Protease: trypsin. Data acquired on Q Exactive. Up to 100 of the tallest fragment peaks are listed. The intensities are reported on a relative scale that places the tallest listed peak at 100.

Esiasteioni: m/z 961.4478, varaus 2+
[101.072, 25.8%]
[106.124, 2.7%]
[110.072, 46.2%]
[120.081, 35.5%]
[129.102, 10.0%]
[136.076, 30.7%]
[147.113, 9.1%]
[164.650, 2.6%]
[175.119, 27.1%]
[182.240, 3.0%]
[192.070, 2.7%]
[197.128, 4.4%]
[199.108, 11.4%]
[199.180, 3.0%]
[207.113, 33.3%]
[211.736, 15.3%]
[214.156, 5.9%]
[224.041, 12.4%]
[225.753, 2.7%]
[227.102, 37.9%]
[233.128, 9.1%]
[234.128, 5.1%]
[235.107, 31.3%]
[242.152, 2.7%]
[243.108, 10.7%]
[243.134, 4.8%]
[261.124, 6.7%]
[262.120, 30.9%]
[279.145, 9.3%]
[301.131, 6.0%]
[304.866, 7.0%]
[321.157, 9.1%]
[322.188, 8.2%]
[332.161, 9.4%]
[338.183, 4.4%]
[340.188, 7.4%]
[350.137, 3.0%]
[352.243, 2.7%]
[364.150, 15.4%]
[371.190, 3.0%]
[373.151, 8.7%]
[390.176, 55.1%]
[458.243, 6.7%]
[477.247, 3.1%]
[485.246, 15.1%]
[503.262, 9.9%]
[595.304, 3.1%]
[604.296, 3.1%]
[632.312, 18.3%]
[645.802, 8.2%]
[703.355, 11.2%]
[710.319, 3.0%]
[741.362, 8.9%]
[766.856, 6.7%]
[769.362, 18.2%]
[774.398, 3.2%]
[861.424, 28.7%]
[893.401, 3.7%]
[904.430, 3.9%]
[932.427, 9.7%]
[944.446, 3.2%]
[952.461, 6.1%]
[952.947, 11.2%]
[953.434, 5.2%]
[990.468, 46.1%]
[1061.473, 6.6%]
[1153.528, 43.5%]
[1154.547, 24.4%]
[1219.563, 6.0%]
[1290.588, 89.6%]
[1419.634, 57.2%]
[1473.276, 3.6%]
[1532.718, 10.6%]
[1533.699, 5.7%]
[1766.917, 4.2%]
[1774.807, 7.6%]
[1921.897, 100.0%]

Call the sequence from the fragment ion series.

The precursor sits at m/z 961.4478 with charge 2+, so the neutral mass is 1920.881 Da.

Reading the y ions from the C-terminus, with water plus a proton (19.018) as the start:
y1 175.119: +156.101 = R
y2 338.183: +163.064 = Y
y3 485.246: +147.063 = F
y5 703.355: +218.109 = a gap consistent with A + F
y6 774.398: +71.043 = A
y7 861.424: +87.026 = S
y8 990.468: +129.044 = E
y9 1153.528: +163.060 = Y
y11 1419.634: +266.106 = a gap consistent with E + H
y12 1532.718: +113.084 = L/I
y14 1774.807: +242.089 = a gap consistent with N + Q
Whole peptide (MH+) minus the last y ion: 147.08 = F

The b ladder begins at 1.007 (a proton) and is read from the N-terminus:
b2 262.120: +261.113 = a gap consistent with F + N
b3 390.176: +128.056 = Q
b4 503.262: +113.086 = L/I
b5 632.312: +129.050 = E
b6 769.362: +137.050 = H
b7 932.427: +163.065 = Y
b8 1061.473: +129.046 = E
b 1290.588: +229.115 = a gap consistent with Q + T

Across the two ladders, b 262.120 to the complement of y 1774.807: 114.03 = N
Across the two ladders, b 1290.588 to the complement of y 703.355: 71.05 = A
Across the two ladders, b 1290.588 to the complement of y 485.246: 147.06 = F

Peptide: FNQLEHYESAAFFYR | calculated mass: 1920.879 Da. The mass differences alone cannot distinguish L from I.

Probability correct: 0.99
Labelled peaks: 175.119 y1 | 338.183 y2 | 485.246 y3 | 703.355 y5 | 774.398 y6 | 861.424 y7 | 990.468 y8 | 1153.528 y9 | 1419.634 y11 | 710.319 y11^2 | 1532.718 y12 | 766.856 y12^2 | 1774.807 y14 | 262.120 b2 | 390.176 b3 | 503.262 b4 | 632.312 b5 | 769.362 b6 | 932.427 b7 | 1061.473 b8 | 1290.588 b11 | 645.802 b11^2 | 321.157 y2-NH3 | 373.151 b3-NH3 | 234.128 a2 | 904.430 a7 | 952.947 p-NH3^2 | 1921.897 p | 214.156 int. QL-CO | 242.152 int. QL | 243.108 int. NQ | 243.134 int. LE | 301.131 int. HY | 371.190 int. QLE | 101.072 Imm-Q | 110.072 Imm-H | 120.081 Imm-F | 136.076 Imm-Y